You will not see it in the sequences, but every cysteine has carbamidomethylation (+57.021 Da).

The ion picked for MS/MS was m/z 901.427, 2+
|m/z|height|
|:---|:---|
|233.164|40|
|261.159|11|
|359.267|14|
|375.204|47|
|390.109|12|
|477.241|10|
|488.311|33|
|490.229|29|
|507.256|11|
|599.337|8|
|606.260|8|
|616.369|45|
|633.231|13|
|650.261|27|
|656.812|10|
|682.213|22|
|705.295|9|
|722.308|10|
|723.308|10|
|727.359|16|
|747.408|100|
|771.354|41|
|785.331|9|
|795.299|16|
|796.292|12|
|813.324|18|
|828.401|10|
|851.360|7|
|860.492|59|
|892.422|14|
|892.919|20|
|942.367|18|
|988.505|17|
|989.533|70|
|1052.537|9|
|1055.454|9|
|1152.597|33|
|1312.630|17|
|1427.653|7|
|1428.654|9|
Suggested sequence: FINDCYEIMQELVK
Reliability: very strong, 99%
Mods: only the fixed ones
Theoretical neutral mass: 1800.8426 Da
Explained intensity: 82%
Bond coverage: 10 of 13
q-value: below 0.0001
Precursor neutral mass: 1800.839 Da
Residues whose order the peaks leave open: F1-I2, L12-K14
Annotation: 359.267 -> y3, 488.311 -> y4, 616.369 -> y5, 747.408 -> y6, 860.492 -> y7, 989.533 -> y8, 1152.597 -> y9, 1312.630 -> y10, 656.812 -> y10++, 1427.653 -> y11, 771.354 -> y12++, 261.159 -> b2, 375.204 -> b3, 490.229 -> b4, 650.261 -> b5, 813.324 -> b6, 942.367 -> b7, 1055.454 -> b8, 599.337 -> y5-NH3, 633.231 -> b5-NH3, 796.292 -> b6-NH3, 233.164 -> a2, 785.331 -> a6, 892.422 -> precursor-H2O++, 892.919 -> precursor-NH3++, 390.109 -> internal NDC, 1428.654 -> y11 M+1

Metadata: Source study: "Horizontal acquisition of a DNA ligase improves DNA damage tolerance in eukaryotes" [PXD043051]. The material is from Adineta vaga. Sample details: material: whole animal soluble protein extract. Digested with trypsin. Measured on timsTOF Pro.